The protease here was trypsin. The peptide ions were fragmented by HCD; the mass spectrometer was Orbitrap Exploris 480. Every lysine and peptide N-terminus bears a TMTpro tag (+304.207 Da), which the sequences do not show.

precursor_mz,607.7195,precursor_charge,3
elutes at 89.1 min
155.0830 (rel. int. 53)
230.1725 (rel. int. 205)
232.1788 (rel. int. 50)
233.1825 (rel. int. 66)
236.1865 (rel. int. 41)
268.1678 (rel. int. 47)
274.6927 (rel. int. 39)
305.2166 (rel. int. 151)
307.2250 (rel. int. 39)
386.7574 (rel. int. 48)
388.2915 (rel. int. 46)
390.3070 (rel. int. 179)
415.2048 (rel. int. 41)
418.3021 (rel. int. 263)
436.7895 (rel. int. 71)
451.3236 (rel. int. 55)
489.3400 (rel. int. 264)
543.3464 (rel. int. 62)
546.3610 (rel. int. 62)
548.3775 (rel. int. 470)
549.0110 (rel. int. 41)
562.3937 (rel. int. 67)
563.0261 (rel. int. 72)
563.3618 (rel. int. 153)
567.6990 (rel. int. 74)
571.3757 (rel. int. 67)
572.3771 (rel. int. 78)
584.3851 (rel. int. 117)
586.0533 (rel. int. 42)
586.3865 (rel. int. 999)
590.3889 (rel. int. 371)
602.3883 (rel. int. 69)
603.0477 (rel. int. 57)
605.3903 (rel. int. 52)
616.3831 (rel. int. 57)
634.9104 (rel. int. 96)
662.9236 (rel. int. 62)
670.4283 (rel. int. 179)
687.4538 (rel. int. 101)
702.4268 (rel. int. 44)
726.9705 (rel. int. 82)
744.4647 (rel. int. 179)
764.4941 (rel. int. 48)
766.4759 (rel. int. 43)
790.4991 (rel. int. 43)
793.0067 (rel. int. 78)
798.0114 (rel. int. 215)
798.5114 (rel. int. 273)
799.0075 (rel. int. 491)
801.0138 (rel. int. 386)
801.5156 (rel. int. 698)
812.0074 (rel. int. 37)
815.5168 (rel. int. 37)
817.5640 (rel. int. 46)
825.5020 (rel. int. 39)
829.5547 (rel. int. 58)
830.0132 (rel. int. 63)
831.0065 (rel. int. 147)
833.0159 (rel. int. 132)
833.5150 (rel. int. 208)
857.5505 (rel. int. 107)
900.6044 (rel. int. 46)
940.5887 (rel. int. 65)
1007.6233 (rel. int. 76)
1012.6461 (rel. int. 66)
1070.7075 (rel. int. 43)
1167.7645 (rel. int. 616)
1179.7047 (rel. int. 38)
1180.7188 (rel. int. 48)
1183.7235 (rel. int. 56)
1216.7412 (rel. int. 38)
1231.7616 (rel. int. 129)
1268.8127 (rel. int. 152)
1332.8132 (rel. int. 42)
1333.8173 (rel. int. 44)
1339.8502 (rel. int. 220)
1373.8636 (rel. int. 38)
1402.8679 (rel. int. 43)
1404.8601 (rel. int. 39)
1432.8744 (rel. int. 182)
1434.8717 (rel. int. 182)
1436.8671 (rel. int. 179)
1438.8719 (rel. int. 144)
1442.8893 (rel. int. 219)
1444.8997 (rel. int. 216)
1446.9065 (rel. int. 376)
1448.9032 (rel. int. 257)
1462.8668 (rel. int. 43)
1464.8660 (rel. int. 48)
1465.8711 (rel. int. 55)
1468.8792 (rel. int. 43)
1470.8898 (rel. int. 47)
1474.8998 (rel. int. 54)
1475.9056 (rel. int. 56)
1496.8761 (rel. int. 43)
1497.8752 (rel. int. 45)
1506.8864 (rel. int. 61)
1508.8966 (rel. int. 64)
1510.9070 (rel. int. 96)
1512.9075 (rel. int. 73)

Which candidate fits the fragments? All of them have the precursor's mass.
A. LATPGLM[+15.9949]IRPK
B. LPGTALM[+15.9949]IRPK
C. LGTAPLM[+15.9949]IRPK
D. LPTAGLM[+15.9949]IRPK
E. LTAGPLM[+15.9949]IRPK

Option A. Matched b and y ions: 13 for A, 9 for B, 8 for C, 8 for D and 11 for E.

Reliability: firm, 99%
Peak annotations: y2++ (274.6927); tag ion (305.2166); a1 (390.3070); b1 (418.3021); y1 (451.3236); b2 (489.3400); y2 (548.3775); a3 (562.3937); b3-H2O (572.3771); y8-CH4SO++ (584.3851); prec-CH4SO+++ (586.3865); b3 (590.3889); y8++ (616.3831); y10-CH4SO++ (670.4283); y3-NH3 (687.4538); y10++ (702.4268); b5 (744.4647); y4 (817.5640); a6 (829.5547); b6 (857.5505); y5-CH4SO (900.6044); b7-CH4SO (940.5887); y7-CH4SO (1070.7075); y8-CH4SO (1167.7645); y8 (1231.7616); y9-CH4SO (1268.8127); y9 (1332.8132); y9 M+1 (1333.8173); y10-CH4SO (1339.8502)